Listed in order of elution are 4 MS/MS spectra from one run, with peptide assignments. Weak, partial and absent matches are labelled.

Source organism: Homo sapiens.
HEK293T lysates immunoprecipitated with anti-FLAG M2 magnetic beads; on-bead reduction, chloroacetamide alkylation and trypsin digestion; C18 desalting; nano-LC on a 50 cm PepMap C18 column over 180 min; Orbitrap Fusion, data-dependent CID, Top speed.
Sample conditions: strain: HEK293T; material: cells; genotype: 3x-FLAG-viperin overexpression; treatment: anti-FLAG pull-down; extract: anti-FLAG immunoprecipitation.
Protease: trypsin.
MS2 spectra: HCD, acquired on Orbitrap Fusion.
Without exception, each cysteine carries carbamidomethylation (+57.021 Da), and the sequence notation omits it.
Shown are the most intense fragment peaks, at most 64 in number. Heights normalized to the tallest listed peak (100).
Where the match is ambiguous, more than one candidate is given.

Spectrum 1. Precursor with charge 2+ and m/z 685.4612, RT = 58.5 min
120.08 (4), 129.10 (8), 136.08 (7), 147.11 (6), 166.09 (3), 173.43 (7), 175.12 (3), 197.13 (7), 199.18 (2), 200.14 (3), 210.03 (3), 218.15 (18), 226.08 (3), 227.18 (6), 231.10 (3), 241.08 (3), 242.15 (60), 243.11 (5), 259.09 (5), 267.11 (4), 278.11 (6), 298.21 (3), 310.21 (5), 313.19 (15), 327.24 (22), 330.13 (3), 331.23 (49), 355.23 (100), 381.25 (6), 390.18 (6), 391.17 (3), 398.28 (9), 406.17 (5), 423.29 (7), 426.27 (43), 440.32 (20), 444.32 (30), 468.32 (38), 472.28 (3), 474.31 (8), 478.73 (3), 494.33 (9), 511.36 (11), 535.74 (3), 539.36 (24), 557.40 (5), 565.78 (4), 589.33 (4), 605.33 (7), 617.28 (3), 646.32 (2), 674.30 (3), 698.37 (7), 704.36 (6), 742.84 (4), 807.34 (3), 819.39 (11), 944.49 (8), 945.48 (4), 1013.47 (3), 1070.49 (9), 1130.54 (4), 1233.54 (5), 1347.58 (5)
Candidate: unknown

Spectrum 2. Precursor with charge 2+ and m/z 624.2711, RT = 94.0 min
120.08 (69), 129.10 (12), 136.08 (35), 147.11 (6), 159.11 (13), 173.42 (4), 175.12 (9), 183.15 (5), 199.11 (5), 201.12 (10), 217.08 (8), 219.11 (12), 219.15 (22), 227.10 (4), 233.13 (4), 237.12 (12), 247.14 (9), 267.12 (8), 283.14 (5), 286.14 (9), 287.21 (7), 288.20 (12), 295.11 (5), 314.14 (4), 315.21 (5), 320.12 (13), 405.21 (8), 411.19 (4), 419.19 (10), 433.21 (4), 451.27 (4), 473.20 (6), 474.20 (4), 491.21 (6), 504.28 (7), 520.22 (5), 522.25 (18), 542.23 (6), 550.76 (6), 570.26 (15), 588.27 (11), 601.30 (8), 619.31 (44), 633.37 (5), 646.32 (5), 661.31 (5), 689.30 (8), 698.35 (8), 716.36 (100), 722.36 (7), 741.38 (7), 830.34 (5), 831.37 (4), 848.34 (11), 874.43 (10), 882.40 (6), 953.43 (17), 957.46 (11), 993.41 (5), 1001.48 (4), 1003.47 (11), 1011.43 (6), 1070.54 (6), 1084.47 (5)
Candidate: unknown

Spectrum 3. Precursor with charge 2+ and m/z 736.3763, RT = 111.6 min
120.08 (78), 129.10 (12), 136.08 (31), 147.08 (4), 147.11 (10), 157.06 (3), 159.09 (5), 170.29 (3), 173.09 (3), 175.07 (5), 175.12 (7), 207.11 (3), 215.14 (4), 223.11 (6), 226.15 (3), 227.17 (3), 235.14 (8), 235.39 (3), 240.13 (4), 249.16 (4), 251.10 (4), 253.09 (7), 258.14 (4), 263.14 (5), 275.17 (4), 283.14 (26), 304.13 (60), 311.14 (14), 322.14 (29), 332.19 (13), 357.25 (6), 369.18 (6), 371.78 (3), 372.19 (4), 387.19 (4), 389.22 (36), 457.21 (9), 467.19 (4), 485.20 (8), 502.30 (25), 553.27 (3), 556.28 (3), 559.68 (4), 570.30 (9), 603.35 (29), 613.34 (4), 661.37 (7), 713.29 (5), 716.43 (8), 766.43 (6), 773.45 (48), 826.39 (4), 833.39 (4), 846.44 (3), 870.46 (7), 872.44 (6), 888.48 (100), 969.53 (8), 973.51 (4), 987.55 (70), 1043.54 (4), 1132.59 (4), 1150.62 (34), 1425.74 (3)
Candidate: unidentified

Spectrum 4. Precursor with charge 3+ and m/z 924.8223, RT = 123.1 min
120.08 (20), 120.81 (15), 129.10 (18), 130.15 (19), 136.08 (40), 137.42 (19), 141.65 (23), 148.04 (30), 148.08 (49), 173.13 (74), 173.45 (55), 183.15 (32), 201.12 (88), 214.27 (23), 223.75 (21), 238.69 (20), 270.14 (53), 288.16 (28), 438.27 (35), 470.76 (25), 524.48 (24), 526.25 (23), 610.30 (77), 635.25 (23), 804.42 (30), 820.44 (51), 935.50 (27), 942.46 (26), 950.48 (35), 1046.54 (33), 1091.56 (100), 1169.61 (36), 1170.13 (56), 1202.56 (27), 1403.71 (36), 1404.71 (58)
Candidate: not identified
Some peaks fit a peptide that may have been co-isolated: SLSFPILNPALSQPSQPSSPLPGSHGR, charge 3, m/z 924.49; its peaks: b2 201.12, b3 288.16, y6 610.30, y8 820.44, y11 1091.56, y14 1403.71